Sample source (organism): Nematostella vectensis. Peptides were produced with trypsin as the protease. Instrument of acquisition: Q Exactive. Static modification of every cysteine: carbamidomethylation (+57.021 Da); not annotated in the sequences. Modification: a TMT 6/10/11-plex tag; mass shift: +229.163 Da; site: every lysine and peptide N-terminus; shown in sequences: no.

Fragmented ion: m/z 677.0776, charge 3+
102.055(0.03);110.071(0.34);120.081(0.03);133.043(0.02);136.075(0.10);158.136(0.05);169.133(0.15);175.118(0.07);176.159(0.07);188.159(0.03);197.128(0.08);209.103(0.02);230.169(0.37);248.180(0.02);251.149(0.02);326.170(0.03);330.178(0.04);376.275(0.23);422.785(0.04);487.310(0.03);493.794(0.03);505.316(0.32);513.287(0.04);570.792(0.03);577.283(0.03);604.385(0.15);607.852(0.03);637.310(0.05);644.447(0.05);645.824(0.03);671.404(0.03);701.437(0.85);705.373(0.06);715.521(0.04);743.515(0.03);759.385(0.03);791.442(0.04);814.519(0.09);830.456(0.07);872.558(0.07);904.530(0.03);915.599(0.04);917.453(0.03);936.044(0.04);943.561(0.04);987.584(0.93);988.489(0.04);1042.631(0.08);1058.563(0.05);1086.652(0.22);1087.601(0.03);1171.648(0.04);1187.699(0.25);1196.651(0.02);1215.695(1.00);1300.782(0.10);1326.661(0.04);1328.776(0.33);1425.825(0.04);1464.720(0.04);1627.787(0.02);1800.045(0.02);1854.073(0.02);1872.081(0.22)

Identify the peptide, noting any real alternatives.
  GKVEDVELPVEK - 99%

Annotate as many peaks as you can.
E immonium = 102.055 | internal-PV-CO = 169.133 | internal-PV = 197.128 | intact tag = 230.169 | internal-PVE = 326.170 | y1 = 376.275 | y2-H2O = 487.310 | y2 = 505.316 | y3 = 604.385 | b2 = 644.447 | precursor-NH3 3+ = 671.404 | y4 = 701.437 | a3 = 715.521 | b3 = 743.515 | y5 = 814.519 | b4 = 872.558 | y6 = 943.561 | b5 = 987.584 | y7 = 1042.631 | b6 = 1086.652 | a7 = 1187.699 | b7 = 1215.695 | a8 = 1300.782 | b8 = 1328.776 | b9 = 1425.825